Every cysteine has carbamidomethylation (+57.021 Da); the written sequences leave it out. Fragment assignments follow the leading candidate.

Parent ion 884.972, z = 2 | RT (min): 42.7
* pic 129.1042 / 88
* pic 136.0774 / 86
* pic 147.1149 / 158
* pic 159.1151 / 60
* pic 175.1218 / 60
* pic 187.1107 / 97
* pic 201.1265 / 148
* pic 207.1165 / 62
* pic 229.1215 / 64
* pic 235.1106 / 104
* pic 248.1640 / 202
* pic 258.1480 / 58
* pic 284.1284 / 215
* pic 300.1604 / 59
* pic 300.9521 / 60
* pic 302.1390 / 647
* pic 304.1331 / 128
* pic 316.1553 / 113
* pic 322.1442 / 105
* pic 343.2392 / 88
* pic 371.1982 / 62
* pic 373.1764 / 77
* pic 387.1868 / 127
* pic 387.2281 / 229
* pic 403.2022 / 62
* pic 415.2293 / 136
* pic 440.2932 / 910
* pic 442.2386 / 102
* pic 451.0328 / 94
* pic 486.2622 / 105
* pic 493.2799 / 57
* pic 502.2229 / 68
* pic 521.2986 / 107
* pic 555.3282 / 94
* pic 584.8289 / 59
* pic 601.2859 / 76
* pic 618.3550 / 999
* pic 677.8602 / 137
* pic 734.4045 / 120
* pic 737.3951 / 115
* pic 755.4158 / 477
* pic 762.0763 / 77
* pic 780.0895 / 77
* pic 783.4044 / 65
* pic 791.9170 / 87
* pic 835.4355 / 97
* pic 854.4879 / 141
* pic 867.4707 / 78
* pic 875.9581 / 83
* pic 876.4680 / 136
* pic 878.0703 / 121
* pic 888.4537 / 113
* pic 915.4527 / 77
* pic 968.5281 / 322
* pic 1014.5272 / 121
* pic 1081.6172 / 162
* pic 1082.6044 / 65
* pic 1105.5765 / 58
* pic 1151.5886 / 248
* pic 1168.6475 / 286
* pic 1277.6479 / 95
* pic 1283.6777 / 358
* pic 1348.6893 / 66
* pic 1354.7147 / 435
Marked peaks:
147.1149: y1
248.1640: y2
521.2986: y5
618.3550: y6
755.4158: y7
854.4879: y8
968.5281: y9
1081.6172: y10
1168.6475: y11
584.8289: y11^2+
1283.6777: y12
1354.7147: y13
677.8602: y13^2+
734.4045: y14^2+
791.9170: y15^2+
835.4355: y16^2+
187.1107: b2
302.1390: b3
415.2293: b4
486.2622: b5
601.2859: b6
915.4527: b9
1014.5272: b10
1151.5886: b11
129.1042: y1-H2O
783.4044: y15-NH3^2+
284.1284: b3-H2O
159.1151: a2
387.2281: a4
875.9581: precursor-H2O^2+
201.1265: int. SL
229.1215: int. DI
300.1604: int. DIA
316.1553: int. SDI
371.1982: int. PSSV
Match: VSDIADSLNVHPSSVTK, probability 99%
Modified residues: none
Chemical formula: C75H125N21O28
Share of listed intensity explained: 67%
Bonds covered: 14 of 16
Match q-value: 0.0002
Protein: Manganese transport regulator (mntR, A0A1D2LA14)
Measured neutral mass: 1767.929 Da

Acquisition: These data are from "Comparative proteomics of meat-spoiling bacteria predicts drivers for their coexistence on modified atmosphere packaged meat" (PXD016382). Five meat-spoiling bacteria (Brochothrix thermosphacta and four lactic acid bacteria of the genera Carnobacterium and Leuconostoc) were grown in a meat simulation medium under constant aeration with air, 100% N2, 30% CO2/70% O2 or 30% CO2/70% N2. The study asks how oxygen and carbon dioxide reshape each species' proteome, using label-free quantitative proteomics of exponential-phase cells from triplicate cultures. Recorded for this sample: material: bacterial cells; medium: meat simulation medium; time: exponential growth phase. The peptides result from digestion with trypsin. The instrument in this experiment was Q Exactive HF-X; ions were fragmented by HCD.